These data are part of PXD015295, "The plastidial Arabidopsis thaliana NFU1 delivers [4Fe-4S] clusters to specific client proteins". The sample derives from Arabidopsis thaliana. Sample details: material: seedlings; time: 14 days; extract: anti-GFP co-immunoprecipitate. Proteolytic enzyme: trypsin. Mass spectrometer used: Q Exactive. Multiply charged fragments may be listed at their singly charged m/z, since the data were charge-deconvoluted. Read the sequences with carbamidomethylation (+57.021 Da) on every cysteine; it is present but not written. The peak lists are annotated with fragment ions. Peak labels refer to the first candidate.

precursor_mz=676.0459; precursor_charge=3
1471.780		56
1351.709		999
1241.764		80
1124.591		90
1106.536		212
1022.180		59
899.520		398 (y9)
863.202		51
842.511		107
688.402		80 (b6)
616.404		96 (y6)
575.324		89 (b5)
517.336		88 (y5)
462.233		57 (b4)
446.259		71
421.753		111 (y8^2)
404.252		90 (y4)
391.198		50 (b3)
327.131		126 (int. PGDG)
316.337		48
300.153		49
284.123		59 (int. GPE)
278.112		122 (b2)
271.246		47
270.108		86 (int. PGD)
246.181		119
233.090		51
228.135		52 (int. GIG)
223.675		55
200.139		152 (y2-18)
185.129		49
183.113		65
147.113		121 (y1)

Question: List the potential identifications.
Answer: YNIALLPGDGIGPEVISVAK, very high